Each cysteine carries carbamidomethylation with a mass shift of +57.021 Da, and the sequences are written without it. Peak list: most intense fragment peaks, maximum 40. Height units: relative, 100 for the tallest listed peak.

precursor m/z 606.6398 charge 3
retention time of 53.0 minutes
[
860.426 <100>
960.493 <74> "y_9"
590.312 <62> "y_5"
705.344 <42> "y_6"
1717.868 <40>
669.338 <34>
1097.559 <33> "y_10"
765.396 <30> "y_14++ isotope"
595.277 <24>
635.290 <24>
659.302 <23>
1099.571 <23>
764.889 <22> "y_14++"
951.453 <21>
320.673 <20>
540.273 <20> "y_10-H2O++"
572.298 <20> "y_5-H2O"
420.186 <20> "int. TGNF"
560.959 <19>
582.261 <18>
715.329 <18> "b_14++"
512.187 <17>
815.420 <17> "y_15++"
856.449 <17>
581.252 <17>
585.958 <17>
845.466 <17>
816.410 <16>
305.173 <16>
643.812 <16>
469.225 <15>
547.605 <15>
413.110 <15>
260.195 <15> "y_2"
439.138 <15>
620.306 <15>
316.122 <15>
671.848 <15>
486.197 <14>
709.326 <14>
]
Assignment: TSTGNFLHVGVDSNELK 99%
Elemental formula: C78H124N22O28
Precursor mass error: +1.1 ppm
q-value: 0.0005

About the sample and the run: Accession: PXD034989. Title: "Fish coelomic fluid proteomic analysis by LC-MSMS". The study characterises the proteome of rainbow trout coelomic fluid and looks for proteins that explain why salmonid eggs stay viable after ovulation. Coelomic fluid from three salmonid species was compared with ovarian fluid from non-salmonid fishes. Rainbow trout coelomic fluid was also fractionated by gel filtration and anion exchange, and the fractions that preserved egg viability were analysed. Proteolytic enzyme: trypsin. The peptides were measured on timsTOF Pro.